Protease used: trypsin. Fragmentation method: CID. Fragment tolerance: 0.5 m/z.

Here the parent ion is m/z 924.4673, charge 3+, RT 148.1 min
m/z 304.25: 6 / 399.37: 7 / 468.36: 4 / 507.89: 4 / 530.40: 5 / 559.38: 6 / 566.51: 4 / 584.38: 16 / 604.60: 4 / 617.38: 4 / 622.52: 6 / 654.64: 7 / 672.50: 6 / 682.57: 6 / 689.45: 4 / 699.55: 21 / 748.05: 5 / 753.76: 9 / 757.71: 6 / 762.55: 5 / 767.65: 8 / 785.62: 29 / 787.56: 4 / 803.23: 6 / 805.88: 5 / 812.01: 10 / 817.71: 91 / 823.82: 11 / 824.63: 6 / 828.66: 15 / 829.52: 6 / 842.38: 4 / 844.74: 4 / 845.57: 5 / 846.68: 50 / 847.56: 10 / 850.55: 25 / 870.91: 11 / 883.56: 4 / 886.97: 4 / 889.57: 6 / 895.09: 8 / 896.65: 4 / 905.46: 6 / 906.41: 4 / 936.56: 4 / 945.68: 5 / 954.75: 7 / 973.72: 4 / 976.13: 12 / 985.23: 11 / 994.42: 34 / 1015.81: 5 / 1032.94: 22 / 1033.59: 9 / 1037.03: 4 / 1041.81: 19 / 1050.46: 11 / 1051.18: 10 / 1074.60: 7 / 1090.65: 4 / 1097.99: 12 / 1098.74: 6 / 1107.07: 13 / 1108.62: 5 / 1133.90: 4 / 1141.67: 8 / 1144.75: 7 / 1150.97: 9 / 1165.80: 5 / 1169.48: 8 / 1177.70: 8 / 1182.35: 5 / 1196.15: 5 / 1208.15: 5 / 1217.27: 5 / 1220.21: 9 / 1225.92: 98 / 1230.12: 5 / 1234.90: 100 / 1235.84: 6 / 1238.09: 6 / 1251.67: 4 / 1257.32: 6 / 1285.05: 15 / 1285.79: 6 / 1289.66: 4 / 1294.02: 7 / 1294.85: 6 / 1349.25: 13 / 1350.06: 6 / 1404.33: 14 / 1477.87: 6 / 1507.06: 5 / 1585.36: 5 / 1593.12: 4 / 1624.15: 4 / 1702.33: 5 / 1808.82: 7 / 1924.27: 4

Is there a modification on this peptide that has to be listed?
Yes, it bears a heavy SILAC label on R25.

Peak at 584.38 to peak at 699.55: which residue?
For a gap of 115.17, the match is aspartate (D), with residue mass 115.03.

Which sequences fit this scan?
- GFVPASLISTDFIEDFSVFDGQTIR[Label:13C(6)15N(4)], very high, 99%

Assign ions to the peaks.
ion	m/z
b(3)	304.25
y(3)	399.37
b(6)	559.38
y(5)-H2O	566.51
y(5)	584.38
b(7)	672.50
y(6)-NH3	682.57
y(6)	699.55
b(8)-H2O	767.65
b(8)	785.62
y(7)-H2O	828.66
y(7)	846.68
y(7) iso1	847.56
b(16)++	870.91
y(8)	945.68
b(10)	973.72
y(17)-H2O++	985.23
y(17)++	994.42
y(9)	1032.94
y(18)-H2O++	1041.81
y(18)++	1050.46
y(19)++	1107.07
y(20)++	1150.97
y(22)-H2O++	1225.92
y(22)++	1234.90
b(14)	1477.87
b(15)	1593.12

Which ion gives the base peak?
The ion at m/z 1234.90 is y(22)++, corresponding to the last 22 residues (PASLISTDFIEDFSVFDGQTIR), charge 2+.

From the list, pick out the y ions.
y3, y5, y6, y7, y8, y9, y17, y18, y19, y20 and y22.

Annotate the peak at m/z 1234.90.
m/z 1234.90 = y(22)++; the last 22 residues (PASLISTDFIEDFSVFDGQTIR), charge 2+.

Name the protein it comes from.
Small ribosomal subunit protein bS1 (rpsA, Q99U14), residues 131 to 155.